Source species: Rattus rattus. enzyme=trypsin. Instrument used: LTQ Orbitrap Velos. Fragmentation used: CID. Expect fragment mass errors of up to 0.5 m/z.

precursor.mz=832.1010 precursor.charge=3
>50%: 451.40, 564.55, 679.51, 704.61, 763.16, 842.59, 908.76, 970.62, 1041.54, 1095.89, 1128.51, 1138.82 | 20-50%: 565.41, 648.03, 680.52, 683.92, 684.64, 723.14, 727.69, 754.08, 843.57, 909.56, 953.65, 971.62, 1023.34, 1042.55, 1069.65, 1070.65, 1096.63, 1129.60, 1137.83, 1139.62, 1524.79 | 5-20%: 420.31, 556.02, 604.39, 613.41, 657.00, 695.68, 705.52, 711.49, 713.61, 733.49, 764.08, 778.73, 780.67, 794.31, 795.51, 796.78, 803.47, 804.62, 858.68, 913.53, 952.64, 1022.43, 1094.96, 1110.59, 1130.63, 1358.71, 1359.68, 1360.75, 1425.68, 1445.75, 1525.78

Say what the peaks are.
451.40 y1, 564.55 y2, 679.51 y3, 842.59 y4, 970.62 y5, 1069.65 y6, 683.92 y9(2+), 727.69 y10(2+), 420.31 b1, 711.49 b4, 913.53 b6, 1041.54 b7, 1128.51 b8, 613.41 b9(2+), 657.00 b10(2+), 1425.68 b11, 713.61 b11(2+), 1524.79 b12, 763.16 b12(2+), 908.76 b14(2+), 1022.43 b16(2+), 952.64 y5-H2O, 1110.59 b8-H2O, 556.02 b8-H2O(2+), 604.39 b9-H2O(2+), 648.03 b10-H2O(2+), 704.61 b11-H2O(2+), 754.08 b12-H2O(2+), 565.41 y2 iso1, 680.52 y3 iso1, 843.57 y4 iso1, 971.62 y5 iso1, 1042.55 b7 iso1, 1070.65 y6 iso1, 1129.60 b8 iso1, 1525.78 b12 iso1

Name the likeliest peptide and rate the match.
  [iTRAQ8plex]-DM[Oxidation]GSTTQSPSLVQYDLK[iTRAQ8plex]	99%